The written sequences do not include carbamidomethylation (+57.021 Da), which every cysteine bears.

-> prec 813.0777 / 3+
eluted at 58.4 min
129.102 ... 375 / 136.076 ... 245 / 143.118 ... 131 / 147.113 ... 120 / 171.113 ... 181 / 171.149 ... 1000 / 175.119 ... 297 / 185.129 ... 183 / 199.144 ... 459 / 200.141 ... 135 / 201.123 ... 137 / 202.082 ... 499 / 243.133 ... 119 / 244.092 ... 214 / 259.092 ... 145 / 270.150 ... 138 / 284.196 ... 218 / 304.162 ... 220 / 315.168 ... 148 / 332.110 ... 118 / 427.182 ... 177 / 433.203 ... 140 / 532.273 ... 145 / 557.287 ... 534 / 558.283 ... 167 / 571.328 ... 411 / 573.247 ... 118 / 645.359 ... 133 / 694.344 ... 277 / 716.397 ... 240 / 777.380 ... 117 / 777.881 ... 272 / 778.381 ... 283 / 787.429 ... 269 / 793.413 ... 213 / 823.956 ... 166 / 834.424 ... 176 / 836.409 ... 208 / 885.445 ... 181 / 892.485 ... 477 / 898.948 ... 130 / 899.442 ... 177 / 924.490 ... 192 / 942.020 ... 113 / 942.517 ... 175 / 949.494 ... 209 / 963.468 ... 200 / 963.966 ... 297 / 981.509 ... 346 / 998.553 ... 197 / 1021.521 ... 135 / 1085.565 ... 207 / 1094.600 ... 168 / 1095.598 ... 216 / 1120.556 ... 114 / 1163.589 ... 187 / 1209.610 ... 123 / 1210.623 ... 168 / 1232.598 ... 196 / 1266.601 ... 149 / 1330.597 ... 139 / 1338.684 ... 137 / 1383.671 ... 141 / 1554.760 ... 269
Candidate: VVSNIEEISEQDLGHAALVEER (0.99)
Modifications: none
Calculated monoisotopic mass: 2436.2132 Da
Error: -0.8 ppm
Share of listed intensity explained: 32%
Bond coverage: 13 of 21
Interpreted peaks:
a2 171.149
b2 199.144
y9 981.509
y1 175.119
y7 787.429
y6 716.397
y2 304.162
internal ALV 284.196
y10 isotope 1095.598
y8 924.490
y10 1094.600
y11 isotope 1210.623
internal SNI 315.168
y4 532.273
y3 433.203
y5 645.359
y11 1209.610
y14++ 777.380
Further peaks fit a co-eluting peptide: DQGYDVLTVADSTSR, 2+, precursor 813.88. Ions: b2 244.092, y8 836.409, y9 949.494, y11 1163.589, y13 1383.671

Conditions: Conditions of this sample: organism: Metallosphaera javensis; material: whole cells; treatment: none (host monoculture). Digest: trypsin. Precursors were fragmented using HCD; instrument: Orbitrap Exploris 480.